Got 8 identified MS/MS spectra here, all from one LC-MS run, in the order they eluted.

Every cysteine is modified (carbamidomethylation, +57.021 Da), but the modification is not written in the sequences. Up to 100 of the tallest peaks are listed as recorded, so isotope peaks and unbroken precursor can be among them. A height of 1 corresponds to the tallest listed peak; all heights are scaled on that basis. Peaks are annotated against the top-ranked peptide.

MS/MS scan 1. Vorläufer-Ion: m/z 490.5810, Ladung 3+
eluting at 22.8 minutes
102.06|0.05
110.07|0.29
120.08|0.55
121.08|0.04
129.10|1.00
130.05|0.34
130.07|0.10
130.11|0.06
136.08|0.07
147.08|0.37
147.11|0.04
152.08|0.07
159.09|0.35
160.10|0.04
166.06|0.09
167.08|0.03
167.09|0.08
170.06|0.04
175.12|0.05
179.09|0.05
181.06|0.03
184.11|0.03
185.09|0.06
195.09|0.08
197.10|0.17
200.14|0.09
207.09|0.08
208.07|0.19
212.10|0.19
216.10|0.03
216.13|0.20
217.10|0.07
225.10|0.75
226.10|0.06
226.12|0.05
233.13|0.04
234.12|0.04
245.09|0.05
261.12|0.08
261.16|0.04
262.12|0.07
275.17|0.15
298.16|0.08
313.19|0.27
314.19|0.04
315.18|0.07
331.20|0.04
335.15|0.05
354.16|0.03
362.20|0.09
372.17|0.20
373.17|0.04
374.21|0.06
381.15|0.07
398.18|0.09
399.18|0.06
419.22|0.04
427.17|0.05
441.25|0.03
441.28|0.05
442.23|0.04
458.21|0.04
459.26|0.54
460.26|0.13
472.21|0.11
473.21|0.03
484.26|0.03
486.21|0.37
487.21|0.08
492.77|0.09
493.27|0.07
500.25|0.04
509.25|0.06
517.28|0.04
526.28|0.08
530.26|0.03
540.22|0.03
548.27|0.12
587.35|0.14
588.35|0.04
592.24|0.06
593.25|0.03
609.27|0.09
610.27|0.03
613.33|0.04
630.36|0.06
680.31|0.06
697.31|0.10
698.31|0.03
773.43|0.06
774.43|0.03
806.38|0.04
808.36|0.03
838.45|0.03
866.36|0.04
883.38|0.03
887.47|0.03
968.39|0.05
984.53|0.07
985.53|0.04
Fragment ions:
immonium H	110.07
immonium F	120.08
immonium F 13C	121.08
y1-NH3	130.05
y1	147.08
immonium W	159.09
immonium W 13C	160.10
int(PS-H2O)	167.08
int(NP-CO)	184.11
int(PS)	185.09
a2	197.10
b2-H2O	207.09
int(NP)	212.10
int(SK)	216.13
b2	225.10
b2 13C	226.10
int(FN-CO)	234.12
int(FN)	262.12
y2	275.17
int(KPS)	313.19
int(KPS) 13C	314.19
int(WK)	315.18
b3-H2O	354.16
y3	362.20
b3	372.17
b3 13C	373.17
int(PNW)	398.18
int(HFN)	399.18
y4-H2O	441.25
int(KPSK)	441.28
y4-NH3	442.23
a4	458.21
y4	459.26
y4 13C	460.26
int(FNPN)	473.21
y8-NH3++	484.26
b4	486.21
b4 13C	487.21
y8++	492.77
y8++ 13C	493.27
int(PNWK)	526.28
y5	587.35
y5 13C	588.35
b6	697.31
b6 13C	698.31
y6	773.43
y6 13C	774.43
b7-NH3	866.36
b7	883.38
y7	887.47
y8	984.53
y8 13C	985.53
Rank 1: SHFNPNWKPSKQ [secure]
Elemental formula: C67H96N20O18
Mass error: +0.0 ppm
Organism: Dicentrarchus labrax
Probably mixed in: KQPYLFSQCQAHHCR, charge 4, m/z 490.73; its peaks: y1 175.12, y2 335.15, y3 472.21, b4 517.28, y4 609.27, b5 630.36, y5 680.31, y6 808.36, y7 968.39

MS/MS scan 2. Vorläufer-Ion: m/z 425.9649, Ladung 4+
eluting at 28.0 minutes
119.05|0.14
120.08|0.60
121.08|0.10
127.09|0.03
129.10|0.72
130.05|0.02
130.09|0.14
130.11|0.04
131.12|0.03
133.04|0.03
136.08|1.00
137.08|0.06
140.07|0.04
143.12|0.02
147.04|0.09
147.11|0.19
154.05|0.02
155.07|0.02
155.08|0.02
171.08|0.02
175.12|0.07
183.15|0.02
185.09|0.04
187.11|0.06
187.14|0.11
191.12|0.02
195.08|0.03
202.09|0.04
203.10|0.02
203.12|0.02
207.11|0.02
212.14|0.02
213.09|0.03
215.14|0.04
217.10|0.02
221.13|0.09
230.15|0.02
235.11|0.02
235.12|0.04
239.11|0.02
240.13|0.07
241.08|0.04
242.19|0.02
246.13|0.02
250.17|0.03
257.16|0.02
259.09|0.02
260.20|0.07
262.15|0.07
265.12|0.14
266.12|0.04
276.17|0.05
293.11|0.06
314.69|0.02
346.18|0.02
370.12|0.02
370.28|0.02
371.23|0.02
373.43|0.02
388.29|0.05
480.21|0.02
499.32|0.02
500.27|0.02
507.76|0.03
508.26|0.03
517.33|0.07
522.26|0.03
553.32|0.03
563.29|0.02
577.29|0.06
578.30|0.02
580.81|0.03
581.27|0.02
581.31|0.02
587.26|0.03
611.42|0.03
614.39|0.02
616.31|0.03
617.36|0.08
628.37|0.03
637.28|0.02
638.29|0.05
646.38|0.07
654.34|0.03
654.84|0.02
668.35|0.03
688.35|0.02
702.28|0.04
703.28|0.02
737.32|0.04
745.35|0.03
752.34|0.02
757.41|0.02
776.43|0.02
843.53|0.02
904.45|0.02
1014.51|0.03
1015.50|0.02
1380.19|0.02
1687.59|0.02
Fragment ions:
immonium F	120.08
immonium F 13C	121.08
y1-H2O	129.10
y1-NH3	130.09
y1-H2O 13C	130.11
immonium Y	136.08
immonium Y 13C	137.08
y1	147.11
int(EE-H2O)	241.08
y2-H2O	242.19
y4-H2O++	250.17
int(KQ)	257.16
int(EE)	259.09
y2	260.20
a2	265.12
a2 13C	266.12
int(FK)	276.17
b2	293.11
y5-H2O++	314.69
y3-H2O	370.28
int(EKL)	371.23
y3	388.29
y4-H2O	499.32
int(EEKL)	500.27
y8-H2O++	507.76
y8-NH3++	508.26
y4	517.33
y9++	580.81
y9++ 13C	581.31
y5-H2O	628.37
y5	646.38
y10++	654.34
y10++ 13C	654.84
y6-H2O	757.41
y7	904.45
y8-H2O	1014.51
y8-NH3	1015.50
Rank 1: YETFKQEEEEKLK [secure]
Elemental formula: C76H117N17O27
Mass error: +0.0 ppm
Organism: Dicentrarchus labrax

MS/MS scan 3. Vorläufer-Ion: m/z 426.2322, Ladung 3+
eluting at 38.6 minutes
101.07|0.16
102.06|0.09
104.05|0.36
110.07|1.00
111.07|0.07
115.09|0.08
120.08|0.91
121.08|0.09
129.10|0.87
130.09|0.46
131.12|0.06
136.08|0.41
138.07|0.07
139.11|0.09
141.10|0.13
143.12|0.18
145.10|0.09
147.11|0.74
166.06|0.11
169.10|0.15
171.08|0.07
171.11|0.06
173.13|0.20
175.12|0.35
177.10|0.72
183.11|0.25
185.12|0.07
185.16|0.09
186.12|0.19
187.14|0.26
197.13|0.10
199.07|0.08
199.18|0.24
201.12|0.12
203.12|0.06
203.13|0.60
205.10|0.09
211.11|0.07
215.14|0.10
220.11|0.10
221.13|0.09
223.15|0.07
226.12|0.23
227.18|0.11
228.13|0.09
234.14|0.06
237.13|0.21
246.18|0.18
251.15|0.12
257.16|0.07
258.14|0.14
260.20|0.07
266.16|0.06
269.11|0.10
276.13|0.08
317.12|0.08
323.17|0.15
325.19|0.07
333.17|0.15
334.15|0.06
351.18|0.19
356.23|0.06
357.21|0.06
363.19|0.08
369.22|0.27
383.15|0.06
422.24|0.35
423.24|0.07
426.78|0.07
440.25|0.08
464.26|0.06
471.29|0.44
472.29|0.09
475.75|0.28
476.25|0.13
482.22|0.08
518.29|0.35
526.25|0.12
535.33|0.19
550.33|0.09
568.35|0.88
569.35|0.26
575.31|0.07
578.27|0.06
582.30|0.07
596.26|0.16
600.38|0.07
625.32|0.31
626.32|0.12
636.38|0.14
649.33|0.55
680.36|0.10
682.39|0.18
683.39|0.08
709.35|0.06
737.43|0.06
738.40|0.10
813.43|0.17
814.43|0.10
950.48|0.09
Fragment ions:
immonium Q	101.07
immonium M	104.05
immonium H	110.07
immonium H 13C	111.07
y1-H2O	129.10
y1-NH3	130.09
y1	147.11
b2-NH3	211.11
b2	228.13
y2	246.18
int(PPQ)	323.17
int(PQV)	325.19
int(NVH)	351.18
y3-H2O	356.23
y3-NH3	357.21
int(HMN)	383.15
int(PPQV)	422.24
int(PPQV) 13C	423.24
b4	464.26
y4	471.29
y4 13C	472.29
y8++	475.75
y8++ 13C	476.25
int(NVHM)	482.22
y5	568.35
y5 13C	569.35
b5-NH3	578.27
y10++	582.30
y6	682.39
y6 13C	683.39
b6	709.35
y7	813.43
y7 13C	814.43
y8	950.48
Rank 1: LNVHMNPPQVK [secure]
Elemental formula: C56H93N17O15S
Mass error: -0.8 ppm

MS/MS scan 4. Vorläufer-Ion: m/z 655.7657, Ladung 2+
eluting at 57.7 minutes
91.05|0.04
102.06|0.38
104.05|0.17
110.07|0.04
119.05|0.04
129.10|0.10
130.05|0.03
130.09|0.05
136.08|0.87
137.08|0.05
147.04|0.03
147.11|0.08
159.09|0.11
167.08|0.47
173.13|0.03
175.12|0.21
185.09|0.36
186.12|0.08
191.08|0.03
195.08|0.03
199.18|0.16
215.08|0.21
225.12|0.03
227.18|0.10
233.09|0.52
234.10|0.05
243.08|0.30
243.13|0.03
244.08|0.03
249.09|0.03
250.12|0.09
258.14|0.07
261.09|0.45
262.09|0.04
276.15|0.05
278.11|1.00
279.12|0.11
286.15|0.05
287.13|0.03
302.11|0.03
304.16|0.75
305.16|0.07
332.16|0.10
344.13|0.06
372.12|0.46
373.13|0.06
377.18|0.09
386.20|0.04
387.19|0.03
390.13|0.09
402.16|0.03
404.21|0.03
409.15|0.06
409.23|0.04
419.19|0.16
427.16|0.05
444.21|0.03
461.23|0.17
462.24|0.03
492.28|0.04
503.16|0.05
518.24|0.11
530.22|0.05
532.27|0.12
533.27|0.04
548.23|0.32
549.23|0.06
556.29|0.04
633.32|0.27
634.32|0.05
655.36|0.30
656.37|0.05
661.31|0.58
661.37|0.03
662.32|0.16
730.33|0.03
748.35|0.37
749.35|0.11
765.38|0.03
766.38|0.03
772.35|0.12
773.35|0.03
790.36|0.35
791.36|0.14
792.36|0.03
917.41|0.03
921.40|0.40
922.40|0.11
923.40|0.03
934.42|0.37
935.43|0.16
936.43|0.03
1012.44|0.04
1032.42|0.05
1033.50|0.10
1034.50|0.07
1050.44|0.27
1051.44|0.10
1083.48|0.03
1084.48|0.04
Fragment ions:
a1	102.06
immonium M	104.05
y1	175.12
int(EL-H2O)	225.12
a2	233.09
a2 13C	234.10
b2-H2O	243.08
int(EL)	243.13
b2-H2O 13C	244.08
b2	261.09
b2 13C	262.09
y2-H2O	286.15
y2-NH3	287.13
y2	304.16
y2 13C	305.16
b3-H2O	372.12
b3-H2O 13C	373.13
b3	390.13
y3-NH3	402.16
y3	419.19
b4-H2O	503.16
y4-H2O	530.22
y4	548.23
y4 13C	549.23
y5	661.31
y5 13C	662.32
y6-H2O	772.35
y6-H2O 13C	773.35
y6	790.36
y6 13C	791.36
y6 13C2	792.36
y7	921.40
y7 13C	922.40
y7 13C2	923.40
y8-H2O	1032.42
y8	1050.44
y8 13C	1051.44
Rank 1: EMEMELEDER [secure]
Elemental formula: C51H83N13O23S2
Mass error: +0.2 ppm
Organism: Dicentrarchus labrax
Probably mixed in: YNVWDTAGQEK, charge 2, m/z 655.80; its peaks: y1 147.11, y2 276.15, b2 278.11, b3 377.18, y3 404.21, y4 461.23, y5 532.27, y6 633.32, y7 748.35, y8 934.42

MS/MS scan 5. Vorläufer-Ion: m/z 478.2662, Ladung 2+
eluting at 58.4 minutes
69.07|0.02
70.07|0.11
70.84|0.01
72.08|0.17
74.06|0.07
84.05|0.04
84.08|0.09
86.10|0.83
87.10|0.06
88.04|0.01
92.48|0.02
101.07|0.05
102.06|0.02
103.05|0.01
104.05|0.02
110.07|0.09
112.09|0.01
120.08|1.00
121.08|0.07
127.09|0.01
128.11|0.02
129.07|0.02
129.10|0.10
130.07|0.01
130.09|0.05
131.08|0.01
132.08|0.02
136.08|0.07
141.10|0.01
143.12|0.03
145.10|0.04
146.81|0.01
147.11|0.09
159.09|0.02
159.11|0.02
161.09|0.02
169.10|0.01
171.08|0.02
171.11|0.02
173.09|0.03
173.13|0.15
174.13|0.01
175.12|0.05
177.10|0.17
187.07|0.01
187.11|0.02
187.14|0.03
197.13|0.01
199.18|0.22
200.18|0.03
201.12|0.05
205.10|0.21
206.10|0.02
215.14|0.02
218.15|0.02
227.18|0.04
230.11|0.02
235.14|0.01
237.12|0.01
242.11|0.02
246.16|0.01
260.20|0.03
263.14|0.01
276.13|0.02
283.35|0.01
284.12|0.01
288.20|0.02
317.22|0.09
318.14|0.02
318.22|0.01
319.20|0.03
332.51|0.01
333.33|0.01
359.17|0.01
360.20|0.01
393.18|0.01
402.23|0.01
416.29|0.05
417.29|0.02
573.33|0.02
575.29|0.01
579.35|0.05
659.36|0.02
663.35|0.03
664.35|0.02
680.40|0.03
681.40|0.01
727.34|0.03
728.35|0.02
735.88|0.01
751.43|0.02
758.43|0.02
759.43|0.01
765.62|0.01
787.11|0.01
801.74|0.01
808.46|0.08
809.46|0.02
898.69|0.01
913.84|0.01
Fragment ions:
immonium V	72.08
immonium T	74.06
immonium K-NH3	84.08
immonium L/I	86.10
immonium L/I 13C	87.10
int(GA-CO)	101.07
immonium F	120.08
immonium F 13C	121.08
int(GA)	129.07
y1-H2O	129.10
y1-NH3	130.09
immonium Y	136.08
int(GL-CO)	143.12
int(AT-CO)	145.10
y1	147.11
int(GL)	171.11
int(AT)	173.09
a2	177.10
b2	205.10
b2 13C	206.10
int(GAT)	230.11
int(YV-CO)	235.14
y2	260.20
int(YV)	263.14
b3	276.13
y3	317.22
y3 13C	318.22
b4-H2O	359.17
int(GATY)	393.18
y4	416.29
y4 13C	417.29
y5	579.35
y6	680.40
y6 13C	681.40
y7	751.43
y8	808.46
y8 13C	809.46
Rank 1: FGATYVGLK [secure]
Elemental formula: C46H70N10O12
Mass error: +0.4 ppm
Organism: Dicentrarchus labrax

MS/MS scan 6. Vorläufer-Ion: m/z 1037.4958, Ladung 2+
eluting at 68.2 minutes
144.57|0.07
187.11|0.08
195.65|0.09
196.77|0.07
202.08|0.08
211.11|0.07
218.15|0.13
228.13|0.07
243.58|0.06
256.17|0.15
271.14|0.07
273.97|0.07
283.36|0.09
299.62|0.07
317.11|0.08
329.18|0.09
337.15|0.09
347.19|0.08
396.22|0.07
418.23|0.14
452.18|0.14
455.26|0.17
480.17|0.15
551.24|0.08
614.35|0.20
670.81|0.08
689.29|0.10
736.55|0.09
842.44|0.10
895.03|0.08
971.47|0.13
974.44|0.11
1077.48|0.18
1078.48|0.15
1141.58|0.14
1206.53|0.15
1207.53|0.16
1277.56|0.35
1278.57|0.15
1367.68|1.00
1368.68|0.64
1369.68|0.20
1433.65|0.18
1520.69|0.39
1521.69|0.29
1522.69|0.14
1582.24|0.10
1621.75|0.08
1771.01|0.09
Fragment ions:
a2	187.11
int(SGG)	202.08
y2	218.15
int(DSGG)	317.11
y3-H2O	329.18
y3	347.19
y4	418.23
y6	614.35
b7-H2O	689.29
y8	842.44
y9	971.47
y11	1141.58
y13	1367.68
y13 13C	1368.68
y13 13C2	1369.68
Rank 1: VDSGGYQPEGLENNPVAEAK [probable]
Elemental formula: C88H136N24O34
Mass error: +5.8 ppm
Organism: Dicentrarchus labrax

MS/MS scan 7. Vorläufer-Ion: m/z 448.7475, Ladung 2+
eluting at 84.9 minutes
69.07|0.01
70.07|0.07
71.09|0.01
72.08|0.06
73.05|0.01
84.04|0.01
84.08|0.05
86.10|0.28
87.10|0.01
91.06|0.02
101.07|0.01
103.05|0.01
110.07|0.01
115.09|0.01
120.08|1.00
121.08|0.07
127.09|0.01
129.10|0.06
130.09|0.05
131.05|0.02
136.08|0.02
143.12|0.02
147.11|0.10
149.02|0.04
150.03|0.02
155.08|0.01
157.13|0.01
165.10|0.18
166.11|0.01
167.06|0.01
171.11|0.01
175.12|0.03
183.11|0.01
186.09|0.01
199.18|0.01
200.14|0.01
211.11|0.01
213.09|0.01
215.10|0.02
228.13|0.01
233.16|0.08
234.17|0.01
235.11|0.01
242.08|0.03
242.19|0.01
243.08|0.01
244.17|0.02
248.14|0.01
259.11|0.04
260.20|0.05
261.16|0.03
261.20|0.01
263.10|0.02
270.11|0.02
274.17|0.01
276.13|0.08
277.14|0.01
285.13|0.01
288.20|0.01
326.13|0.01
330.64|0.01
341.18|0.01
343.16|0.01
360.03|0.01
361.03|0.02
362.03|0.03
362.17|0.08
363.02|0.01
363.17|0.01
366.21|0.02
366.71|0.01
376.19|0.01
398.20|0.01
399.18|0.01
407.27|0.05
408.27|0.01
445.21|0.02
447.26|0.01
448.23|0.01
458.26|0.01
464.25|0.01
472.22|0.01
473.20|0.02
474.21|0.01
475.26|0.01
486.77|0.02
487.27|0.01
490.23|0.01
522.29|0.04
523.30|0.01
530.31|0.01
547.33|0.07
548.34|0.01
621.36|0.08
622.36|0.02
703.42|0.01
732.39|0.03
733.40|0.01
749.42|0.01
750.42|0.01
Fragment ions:
immonium V	72.08
immonium Q-NH3	84.04
immonium K-NH3	84.08
immonium L/I	86.10
immonium L/I 13C	87.10
immonium Q	101.07
immonium F	120.08
immonium F 13C	121.08
y1-H2O	129.10
y1-NH3	130.09
y1	147.11
int(QV-CO)	200.14
int(VD)	215.10
int(QV)	228.13
int(FI-CO)	233.16
int(FI-CO) 13C	234.17
int(DF-CO)	235.11
y2-H2O	242.19
a2	248.14
b2-NH3	259.11
y2	260.20
int(FI)	261.16
y2 13C	261.20
int(DF)	263.10
b2	276.13
b2 13C	277.14
int(QVD)	343.16
int(VDF)	362.17
int(VDF) 13C	363.17
y6-H2O++	366.21
y6-H2O++ 13C	366.71
int(DFI)	376.19
y3	407.27
y3 13C	408.27
b4-H2O	472.22
b4-NH3	473.20
b4-NH3 13C	474.21
int(VDFI)	475.26
b4	490.23
y4	522.29
y4 13C	523.30
y5	621.36
y5 13C	622.36
y6-NH3	732.39
y6-NH3 13C	733.40
y6	749.42
y6 13C	750.42
Rank 1: FQVDFIK [secure]
Elemental formula: C44H65N9O11
Mass error: +0.1 ppm
Organism: Dicentrarchus labrax

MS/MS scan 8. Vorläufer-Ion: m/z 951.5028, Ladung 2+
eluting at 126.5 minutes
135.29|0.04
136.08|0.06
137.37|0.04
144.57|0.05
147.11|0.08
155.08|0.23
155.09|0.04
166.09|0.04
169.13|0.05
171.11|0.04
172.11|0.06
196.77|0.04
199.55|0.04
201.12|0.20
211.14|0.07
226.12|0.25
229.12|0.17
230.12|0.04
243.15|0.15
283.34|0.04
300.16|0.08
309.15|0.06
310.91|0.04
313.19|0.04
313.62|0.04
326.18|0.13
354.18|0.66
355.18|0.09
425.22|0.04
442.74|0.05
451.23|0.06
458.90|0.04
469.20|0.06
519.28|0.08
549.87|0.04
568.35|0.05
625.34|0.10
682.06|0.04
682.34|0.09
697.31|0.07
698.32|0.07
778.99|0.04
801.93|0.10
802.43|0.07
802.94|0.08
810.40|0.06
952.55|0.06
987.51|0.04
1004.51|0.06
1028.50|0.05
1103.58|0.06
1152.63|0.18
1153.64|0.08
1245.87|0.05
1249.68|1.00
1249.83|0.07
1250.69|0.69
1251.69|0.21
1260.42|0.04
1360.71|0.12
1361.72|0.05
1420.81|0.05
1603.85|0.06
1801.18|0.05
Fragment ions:
immonium Y	136.08
y1	147.11
int(PG)	155.08
a2	201.12
int(QP)	226.12
b2	229.12
b2 13C	230.12
b3	300.16
int(PGAQ)	354.18
int(PGAQ) 13C	355.18
int(PGAQP)	451.23
y5	519.28
int(PPFLL)	568.35
y11++	625.34
y6	682.34
y15++	801.93
y15++ 13C	802.43
y15++ 13C2	802.94
y10	1152.63
y10 13C	1153.64
y11	1249.68
y11 13C	1250.69
y11 13C2	1251.69
y12-NH3	1360.71
y12-NH3 13C	1361.72
Rank 1: DLAPGAQPPFLLYGSEVK [probable]
Elemental formula: C89H136N20O26
Mass error: -1.3 ppm
Organism: Dicentrarchus labrax

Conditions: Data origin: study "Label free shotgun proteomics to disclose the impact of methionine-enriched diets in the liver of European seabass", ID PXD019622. Sampled organism(s): Dicentrarchus labrax. Experimental condition: material: liver; time: 85 days of feeding. Digested with trypsin. Mass spectrometer: Q Exactive.